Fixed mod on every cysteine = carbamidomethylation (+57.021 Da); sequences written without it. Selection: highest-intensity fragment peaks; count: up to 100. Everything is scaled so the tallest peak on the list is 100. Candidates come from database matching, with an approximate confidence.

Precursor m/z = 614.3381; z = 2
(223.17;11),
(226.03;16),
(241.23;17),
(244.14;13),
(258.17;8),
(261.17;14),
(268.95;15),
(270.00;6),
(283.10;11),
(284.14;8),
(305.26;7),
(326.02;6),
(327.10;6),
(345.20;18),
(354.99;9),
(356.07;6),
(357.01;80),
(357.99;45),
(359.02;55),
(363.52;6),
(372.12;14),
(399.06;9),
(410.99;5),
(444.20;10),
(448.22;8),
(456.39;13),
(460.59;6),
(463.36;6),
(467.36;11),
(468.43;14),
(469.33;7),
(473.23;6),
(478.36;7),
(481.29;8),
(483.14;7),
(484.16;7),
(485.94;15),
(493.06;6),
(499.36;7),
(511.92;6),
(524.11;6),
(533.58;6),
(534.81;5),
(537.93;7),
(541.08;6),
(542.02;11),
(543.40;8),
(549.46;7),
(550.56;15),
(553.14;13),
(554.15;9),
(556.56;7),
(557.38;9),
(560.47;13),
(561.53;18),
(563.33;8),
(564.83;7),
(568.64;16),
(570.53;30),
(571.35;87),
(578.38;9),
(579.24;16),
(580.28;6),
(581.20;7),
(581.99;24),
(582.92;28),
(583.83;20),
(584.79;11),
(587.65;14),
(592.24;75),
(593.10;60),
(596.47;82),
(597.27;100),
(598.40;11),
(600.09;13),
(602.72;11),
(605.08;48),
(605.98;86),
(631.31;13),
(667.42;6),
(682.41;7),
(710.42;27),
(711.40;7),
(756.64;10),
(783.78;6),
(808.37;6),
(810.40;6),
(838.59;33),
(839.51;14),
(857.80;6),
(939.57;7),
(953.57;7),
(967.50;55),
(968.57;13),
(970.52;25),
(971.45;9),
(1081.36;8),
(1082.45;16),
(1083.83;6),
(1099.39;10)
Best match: TRPLELQENK
Conf.: secure
Modified residues: none
Formula: C52H90N16O18
Monoisotopic mass: 1226.6619 Da
Error: -0.2 ppm
Explained intensity: 26%
Cleavages seen: 6 of 9
Organism: Bacillus subtilis
Precursor neutral mass: 1226.662 Da
Order taken from the database: T1-R2, P3-L4, N9-K10
Interpreted peaks:
  261.17 y2
  631.31 y5
  970.52 y8
  485.94 y8²⁺
  258.17 b2
  468.43 b4
  597.27 b5
  710.42 b6
  838.59 b7
  967.50 b8
  244.14 y2-NH3
  953.57 y8-NH3
  579.24 b5-H2O
  682.41 a6
  939.57 a8
  605.08 p-H2O²⁺
  598.40 b5 13C
  711.40 b6 13C
  839.51 b7 13C
  968.57 b8 13C
  971.45 y8 13C

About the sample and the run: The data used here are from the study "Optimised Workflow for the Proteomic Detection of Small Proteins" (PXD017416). Sample: Bacillus subtilis subsp. subtilis str. 168. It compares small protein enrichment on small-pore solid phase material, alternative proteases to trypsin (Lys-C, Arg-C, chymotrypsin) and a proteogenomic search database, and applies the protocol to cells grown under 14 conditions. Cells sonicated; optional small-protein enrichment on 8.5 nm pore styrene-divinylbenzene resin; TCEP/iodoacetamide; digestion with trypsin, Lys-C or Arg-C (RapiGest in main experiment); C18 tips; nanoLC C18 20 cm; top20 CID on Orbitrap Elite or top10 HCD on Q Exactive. Sample details: strain: 168 trp+; material: cells; extract: Lys-C digest; method: LTQ Orbitrap Elite, CID. Proteolytic enzyme: trypsin. The peptide ions were fragmented by CID. MS2 resolution: low (0.5 m/z tolerance).